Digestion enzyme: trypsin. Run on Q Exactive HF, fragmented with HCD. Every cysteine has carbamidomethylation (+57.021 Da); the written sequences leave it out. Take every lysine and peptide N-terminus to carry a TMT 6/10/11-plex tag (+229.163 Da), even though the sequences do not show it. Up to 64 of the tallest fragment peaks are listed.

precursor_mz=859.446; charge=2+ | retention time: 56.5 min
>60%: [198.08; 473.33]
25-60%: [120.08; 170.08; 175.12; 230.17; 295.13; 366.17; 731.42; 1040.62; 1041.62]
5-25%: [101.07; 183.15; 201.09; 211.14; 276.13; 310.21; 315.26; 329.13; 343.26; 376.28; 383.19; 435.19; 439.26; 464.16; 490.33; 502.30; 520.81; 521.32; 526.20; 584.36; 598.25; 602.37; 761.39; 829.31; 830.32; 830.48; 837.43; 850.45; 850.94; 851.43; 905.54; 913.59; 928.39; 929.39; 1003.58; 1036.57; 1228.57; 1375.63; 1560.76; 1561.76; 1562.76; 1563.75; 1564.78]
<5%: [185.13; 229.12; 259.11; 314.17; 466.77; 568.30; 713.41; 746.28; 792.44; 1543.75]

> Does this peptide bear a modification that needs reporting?
The answer is no.

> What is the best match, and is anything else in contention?
IFTNSLMFGTSDR
Confidence: confident

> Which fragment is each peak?
y1: 175.12
y11: 1228.57
y12: 1375.63
b1: 343.26
b2: 490.33
b5: 792.44
b6: 905.54
b7: 1036.57
b12: 1543.75
a1: 315.26
parent-H2O++: 850.45
parent-NH3++: 850.94
immonium F: 120.08
cleaved tag: 230.17

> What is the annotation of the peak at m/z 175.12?
Assignment for m/z 175.12: y1, i.e. the last residue (R), charge 1+.